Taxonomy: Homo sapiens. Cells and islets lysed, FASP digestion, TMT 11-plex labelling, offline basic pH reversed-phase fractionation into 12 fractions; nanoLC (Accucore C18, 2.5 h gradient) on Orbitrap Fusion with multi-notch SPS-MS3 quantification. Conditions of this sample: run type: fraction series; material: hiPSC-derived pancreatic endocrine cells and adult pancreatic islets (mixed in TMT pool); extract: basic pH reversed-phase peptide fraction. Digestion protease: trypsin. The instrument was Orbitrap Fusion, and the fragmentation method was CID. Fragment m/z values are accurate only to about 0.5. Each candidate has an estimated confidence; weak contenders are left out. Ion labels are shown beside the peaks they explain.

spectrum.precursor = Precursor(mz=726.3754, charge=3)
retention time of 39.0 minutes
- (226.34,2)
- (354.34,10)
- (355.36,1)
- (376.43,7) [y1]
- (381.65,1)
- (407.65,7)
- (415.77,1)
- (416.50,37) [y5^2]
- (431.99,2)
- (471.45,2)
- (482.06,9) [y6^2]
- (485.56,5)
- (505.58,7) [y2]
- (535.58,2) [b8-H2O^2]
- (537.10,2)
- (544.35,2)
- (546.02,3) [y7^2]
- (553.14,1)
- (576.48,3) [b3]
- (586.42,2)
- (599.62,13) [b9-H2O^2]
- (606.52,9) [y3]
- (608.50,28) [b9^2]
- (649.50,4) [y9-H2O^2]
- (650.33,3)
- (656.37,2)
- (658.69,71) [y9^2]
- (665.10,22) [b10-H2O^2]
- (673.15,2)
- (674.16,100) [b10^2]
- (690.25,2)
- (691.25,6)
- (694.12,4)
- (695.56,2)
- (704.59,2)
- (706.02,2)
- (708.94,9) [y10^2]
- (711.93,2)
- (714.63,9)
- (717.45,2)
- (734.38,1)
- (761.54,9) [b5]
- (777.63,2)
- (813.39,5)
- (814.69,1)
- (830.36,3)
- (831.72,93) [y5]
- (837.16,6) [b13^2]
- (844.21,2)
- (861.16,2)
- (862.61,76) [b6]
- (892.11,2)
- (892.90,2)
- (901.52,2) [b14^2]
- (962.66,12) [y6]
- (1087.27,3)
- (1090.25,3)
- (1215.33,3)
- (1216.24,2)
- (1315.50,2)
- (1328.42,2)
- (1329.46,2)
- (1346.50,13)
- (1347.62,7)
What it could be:
  [TMT6plex]-C[Carbamidomethyl]SVNATPQQMPQTEK[TMT6plex] (prob. 99%)
Chemical formula: C85[13C]8H155N23[15N]2O30S2 | Calculated monoisotopic mass: 2176.1022 Da | Matched intensity: 80% | Species: Homo sapiens | Order not fixed by the main ion series: C1-V3, N4-A5, P7-Q8, P11-Q12